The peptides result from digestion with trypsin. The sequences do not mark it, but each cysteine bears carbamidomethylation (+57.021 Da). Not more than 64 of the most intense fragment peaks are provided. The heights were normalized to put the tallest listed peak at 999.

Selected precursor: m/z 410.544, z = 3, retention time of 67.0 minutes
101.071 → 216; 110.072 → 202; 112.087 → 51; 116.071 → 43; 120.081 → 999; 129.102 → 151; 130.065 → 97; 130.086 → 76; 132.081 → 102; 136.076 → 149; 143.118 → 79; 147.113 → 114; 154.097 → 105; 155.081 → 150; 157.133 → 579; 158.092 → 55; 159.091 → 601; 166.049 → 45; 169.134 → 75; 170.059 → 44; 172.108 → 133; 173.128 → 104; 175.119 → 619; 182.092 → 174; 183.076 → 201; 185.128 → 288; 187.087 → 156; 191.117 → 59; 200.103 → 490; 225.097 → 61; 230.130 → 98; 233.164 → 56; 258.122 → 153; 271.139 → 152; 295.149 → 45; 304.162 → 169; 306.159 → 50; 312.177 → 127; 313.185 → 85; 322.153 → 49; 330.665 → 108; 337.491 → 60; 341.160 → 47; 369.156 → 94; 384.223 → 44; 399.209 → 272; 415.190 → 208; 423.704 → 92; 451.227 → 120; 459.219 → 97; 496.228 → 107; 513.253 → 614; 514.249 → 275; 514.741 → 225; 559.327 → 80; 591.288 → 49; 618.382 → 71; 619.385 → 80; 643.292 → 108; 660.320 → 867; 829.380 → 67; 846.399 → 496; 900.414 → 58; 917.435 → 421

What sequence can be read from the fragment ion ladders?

From precursor m/z 410.544 and charge 3+, the neutral mass comes to 1228.610 Da.

y series, read from the C-terminus, beginning at water plus a proton (19.018):
y1 175.119: +156.101 = R
y2 312.177: +137.058 = H
y3 399.209: +87.032 = S
y4 513.253: +114.044 = N
y5 660.320: +147.067 = F
y6 846.399: +186.079 = W
y7 917.435: +71.036 = A
Final y -> MH+: 312.18 = a gap consistent with R + R

The b series is read from the N-terminus and starts from a proton (1.007):
b2 185.128: +184.121 = maybe A + L/I; order not shown
b3 313.185: +128.057 = Q
b4 384.223: +71.038 = A

Reading, N- to C-terminus: [184.121]QAWFNSHR (unresolved stretches are given as masses).

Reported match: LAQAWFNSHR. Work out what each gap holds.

LA weighs 184.121, for the gap of 184.121.
The peptide's calculated mass is 1228.610 Da.

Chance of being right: 99%
Interpreted peaks: 101.071 Q immonium | 110.072 H immonium | 112.087 R-NH3 immonium | 120.081 F immonium | 157.133 a2 | 158.092 y1-NH3 | 159.091 W immonium | 172.108 int AQ-CO | 175.119 y1 | 185.128 b2 | 200.103 int AQ | 225.097 int SH | 230.130 int AW-CO | 258.122 int AW | 271.139 int AQA | 295.149 y2-NH3 | 312.177 y2 | 313.185 b3 | 322.153 y5-NH3++ | 330.665 y5++ | 384.223 b4 | 399.209 y3 | 415.190 y6-NH3++ | 423.704 y6++ | 459.219 y7++ | 496.228 y4-NH3 | 513.253 y4 | 514.249 y8-H2O++ | 514.741 y8-NH3++ | 643.292 y5-NH3 | 660.320 y5 | 829.380 y6-NH3 | 846.399 y6 | 900.414 y7-NH3 | 917.435 y7